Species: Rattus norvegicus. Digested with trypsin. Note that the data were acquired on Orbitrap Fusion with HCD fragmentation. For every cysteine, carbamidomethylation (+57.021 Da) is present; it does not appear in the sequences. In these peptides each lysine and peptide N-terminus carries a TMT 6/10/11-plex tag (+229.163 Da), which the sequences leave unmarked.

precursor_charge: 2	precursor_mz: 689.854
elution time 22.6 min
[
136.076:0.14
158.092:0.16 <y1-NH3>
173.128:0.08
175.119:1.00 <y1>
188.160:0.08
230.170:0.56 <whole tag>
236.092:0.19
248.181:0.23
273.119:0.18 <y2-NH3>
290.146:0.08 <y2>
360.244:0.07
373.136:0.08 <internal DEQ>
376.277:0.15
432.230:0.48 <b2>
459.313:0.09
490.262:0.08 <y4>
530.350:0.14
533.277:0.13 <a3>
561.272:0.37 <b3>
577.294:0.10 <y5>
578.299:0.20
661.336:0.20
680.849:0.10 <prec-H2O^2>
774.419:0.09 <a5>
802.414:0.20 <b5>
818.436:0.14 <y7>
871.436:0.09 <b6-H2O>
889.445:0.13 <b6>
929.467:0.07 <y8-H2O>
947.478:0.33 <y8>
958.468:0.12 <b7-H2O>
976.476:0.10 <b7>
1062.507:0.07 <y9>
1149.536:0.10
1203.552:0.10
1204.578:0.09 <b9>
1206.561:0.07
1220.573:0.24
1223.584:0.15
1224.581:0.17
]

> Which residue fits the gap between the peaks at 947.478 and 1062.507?
Subtraction gives 115.029, which matches the residue mass of aspartate (D) (115.027).

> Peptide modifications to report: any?
Negative.

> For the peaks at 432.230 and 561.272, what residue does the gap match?
The residue matching the gap of 129.042 is glutamate (E), residue mass 129.043.

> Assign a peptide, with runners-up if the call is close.
* SDEQLSSLDR | 99%

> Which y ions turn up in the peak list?
y1, y2, y4, y5, y7, y8 and y9.

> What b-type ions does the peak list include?
b2, b3, b5, b6, b7 and b9.

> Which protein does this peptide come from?
CRK SH3-binding GNRP (Rapgef1, F1M8L9), residues 375 to 384 (not unique: other genes encoding it, 1).